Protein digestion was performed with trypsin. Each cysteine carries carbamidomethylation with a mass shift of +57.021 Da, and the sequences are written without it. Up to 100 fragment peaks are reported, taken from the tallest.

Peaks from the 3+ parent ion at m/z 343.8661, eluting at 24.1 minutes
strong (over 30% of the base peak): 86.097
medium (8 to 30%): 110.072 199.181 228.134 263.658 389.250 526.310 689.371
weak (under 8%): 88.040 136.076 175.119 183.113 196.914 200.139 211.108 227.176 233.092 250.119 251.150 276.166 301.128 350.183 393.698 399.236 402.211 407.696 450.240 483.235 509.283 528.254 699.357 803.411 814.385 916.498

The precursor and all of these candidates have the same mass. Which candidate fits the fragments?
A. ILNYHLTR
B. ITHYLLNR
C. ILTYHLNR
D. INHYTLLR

A = ILNYHLTR. Tally of matched b and y ions: 10 for A, 2 for B, 5 for C and 4 for D.

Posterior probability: 0.99
Matched peaks:
- 175.119: y1
- 276.166: y2
- 389.250: y3
- 526.310: y4
- 263.658: y4++
- 689.371: y5
- 803.411: y6
- 402.211: y6++
- 916.498: y7
- 227.176: b2
- 509.283: y4-NH3
- 393.698: y6-NH3++
- 450.240: y7-NH3++
- 199.181: a2
- 200.139: LN-CO internal
- 228.134: LN internal
- 251.150: HL internal
- 301.128: YH internal
- 528.254: LNYH internal
- 86.097: imm(L/I)
- 110.072: imm(H)
- 136.076: imm(Y)